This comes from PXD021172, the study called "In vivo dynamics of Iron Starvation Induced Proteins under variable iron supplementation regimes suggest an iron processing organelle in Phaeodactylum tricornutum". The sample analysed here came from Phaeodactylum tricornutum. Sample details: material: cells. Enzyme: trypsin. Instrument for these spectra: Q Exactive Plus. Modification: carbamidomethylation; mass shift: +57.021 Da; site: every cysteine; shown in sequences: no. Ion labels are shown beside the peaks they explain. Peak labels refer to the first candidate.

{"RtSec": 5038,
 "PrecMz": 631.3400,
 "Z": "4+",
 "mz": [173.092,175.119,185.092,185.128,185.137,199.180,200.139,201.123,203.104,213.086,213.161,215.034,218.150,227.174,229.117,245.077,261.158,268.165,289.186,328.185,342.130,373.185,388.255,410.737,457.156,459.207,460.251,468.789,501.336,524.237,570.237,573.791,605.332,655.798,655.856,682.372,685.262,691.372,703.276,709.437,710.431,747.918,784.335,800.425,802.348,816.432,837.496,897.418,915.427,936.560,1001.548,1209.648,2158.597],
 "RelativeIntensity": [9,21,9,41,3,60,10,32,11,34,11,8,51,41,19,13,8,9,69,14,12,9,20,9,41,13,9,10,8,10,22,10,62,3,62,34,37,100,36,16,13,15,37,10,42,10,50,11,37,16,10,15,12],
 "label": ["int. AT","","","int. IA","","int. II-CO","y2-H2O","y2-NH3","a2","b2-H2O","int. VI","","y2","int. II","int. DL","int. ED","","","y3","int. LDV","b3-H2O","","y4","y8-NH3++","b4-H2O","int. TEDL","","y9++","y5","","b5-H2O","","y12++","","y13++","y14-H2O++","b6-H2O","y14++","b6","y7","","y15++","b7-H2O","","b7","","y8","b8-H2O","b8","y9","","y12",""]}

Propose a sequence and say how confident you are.
ETEDLDVIIIATGSEVQHALVAAK
How sure: 99%

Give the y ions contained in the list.
y2, y3, y4, y5, y7, y8, y9, y12, y13, y14 and y15.

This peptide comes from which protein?
Transketolase (PTTT1_LOCUS46362, A0A8J9SVE5), residues 569 to 592; number of other genes with the same peptide: 1.